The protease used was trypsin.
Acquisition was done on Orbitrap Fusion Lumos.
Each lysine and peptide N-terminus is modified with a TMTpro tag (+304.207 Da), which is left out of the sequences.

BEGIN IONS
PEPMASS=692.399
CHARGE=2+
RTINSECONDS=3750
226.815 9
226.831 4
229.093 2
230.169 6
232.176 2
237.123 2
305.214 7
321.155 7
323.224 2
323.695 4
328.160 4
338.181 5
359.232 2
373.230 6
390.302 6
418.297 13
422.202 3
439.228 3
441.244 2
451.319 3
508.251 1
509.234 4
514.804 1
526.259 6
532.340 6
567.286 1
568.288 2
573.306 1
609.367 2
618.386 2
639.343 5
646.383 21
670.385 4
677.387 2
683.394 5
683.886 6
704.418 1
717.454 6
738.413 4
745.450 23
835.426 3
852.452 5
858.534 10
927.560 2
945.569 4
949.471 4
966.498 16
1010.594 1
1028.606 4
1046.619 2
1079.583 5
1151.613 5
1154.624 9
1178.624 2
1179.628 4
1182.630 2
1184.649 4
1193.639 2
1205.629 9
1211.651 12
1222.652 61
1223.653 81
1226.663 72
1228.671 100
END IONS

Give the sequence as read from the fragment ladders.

The neutral mass of the precursor (m/z 692.399, 2+) is 1382.783 Da.

y series, read from the C-terminus, beginning at water plus a proton (19.018):
y2 338.181: +319.163 = a gap (could be R + Y, in either order)
y3 439.228: +101.047 = T
y4 526.259: +87.031 = S
y5 639.343: +113.084 = L/I
y6 738.413: +99.070 = V
y7 852.452: +114.039 = N
y8 966.498: +114.046 = N
Intact peptide (MH+) less the final y ion: 417.29 = L/I with the terminal +304.21

b series, N-terminal end first, starting from the mass of a proton (1.007):
b1 418.297: +417.290 = L/I with the terminal +304.21
b2 532.340: +114.043 = N
b3 646.383: +114.043 = N
b4 745.450: +99.067 = V
b5 858.534: +113.084 = L/I
b6 945.569: +87.035 = S
b7 1046.619: +101.050 = T
What remains between the final b ion and the whole peptide (MH+, less water)? 319.16 = a gap (could be R + Y, in either order)

Partial sequence: LNNVLST[gap 319.163]. Leu and Ile weigh the same, so both are written L.

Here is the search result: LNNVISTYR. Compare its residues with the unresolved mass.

319.163: YR, 319.164 by calculation
The whole peptide comes to 1382.784 Da, against 1382.783 measured.

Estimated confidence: 99%
Fragment annotation:
m/z 305.214: tag ion
m/z 321.155: y2-NH3
m/z 328.160: internal-NNV
m/z 338.181: y2
m/z 390.302: a1
m/z 418.297: b1
m/z 422.202: y3-NH3
m/z 439.228: y3
m/z 441.244: internal-NNVI
m/z 508.251: y4-H2O
m/z 509.234: y4-NH3
m/z 526.259: y4
m/z 532.340: b2
m/z 618.386: a3
m/z 639.343: y5
m/z 646.383: b3
m/z 683.394: prec-H2O++
m/z 683.886: prec-NH3++
m/z 717.454: a4
m/z 738.413: y6
m/z 745.450: b4
m/z 835.426: y7-NH3
m/z 852.452: y7
m/z 858.534: b5
m/z 927.560: b6-H2O
m/z 945.569: b6
m/z 949.471: y8-NH3
m/z 966.498: y8
m/z 1028.606: b7-H2O
m/z 1046.619: b7